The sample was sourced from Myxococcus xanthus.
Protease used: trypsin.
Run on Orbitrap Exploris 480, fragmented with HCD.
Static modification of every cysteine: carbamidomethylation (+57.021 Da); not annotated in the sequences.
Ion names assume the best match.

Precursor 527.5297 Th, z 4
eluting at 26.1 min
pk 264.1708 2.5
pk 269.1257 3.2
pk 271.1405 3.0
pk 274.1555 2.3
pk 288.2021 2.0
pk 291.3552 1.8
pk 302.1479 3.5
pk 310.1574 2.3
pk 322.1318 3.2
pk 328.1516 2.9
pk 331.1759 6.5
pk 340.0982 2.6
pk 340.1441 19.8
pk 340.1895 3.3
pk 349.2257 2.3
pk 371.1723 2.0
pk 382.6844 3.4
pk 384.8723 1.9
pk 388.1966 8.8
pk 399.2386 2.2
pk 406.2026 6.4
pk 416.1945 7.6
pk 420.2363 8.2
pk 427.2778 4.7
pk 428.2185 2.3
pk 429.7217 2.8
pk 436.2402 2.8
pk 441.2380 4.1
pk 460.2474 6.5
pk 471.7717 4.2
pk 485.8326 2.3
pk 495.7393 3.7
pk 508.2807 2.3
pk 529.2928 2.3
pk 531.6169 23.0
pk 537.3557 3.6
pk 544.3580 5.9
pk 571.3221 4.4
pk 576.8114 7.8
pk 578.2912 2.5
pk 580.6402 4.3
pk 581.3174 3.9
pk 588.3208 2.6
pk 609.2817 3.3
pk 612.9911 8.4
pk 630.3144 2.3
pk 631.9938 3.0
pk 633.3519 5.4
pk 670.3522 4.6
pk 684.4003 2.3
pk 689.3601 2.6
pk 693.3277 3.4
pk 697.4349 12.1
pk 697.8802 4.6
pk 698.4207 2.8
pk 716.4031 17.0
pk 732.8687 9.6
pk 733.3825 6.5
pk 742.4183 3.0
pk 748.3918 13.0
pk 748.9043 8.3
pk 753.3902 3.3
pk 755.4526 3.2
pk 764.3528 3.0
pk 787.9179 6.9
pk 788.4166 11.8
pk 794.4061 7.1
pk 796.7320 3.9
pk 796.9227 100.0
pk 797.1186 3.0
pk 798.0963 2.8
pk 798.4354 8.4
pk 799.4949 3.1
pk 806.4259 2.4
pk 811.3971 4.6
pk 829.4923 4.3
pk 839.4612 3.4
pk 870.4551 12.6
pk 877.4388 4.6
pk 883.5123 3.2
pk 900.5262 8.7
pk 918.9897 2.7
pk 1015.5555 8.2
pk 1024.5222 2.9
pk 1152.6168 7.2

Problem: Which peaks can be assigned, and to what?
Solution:
- y4, 544.3580
- y6, 716.4031
- y7, 829.4923
- y8, 900.5262
- y9, 1015.5555
- y9++, 508.2807
- y10, 1152.6168
- y10++, 576.8114
- y10+++, 384.8723
- y11++, 633.3519
- y12++, 697.8802
- y13++, 748.3918
- y14++, 796.9227
- y14+++, 531.6169
- y15++, 870.4551
- y15+++, 580.6402
- y16++, 918.9897
- y16+++, 612.9911
- y17+++, 631.9938
- b4, 271.1405
- y4-NH3++, 264.1708
- y8-NH3, 883.5123
- y12-NH3++, 689.3601
- y14-H2O++, 787.9179
- y14-NH3++, 788.4166
- int GGGP, 269.1257
- int GPF, 302.1479
- int PTE, 328.1516
- int PTEL, 441.2380
- int PTELH, 578.2912

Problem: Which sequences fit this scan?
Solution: VGGGPFPTELHDAIGDQLRK, confident

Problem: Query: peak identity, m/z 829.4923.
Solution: mz=829.4923; ion=y7; description=the last 7 residues (IGDQLRK), charge 1+

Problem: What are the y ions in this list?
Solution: y4, y6, y7, y8, y9, y10, y11, y12, y13, y14, y15, y16 and y17.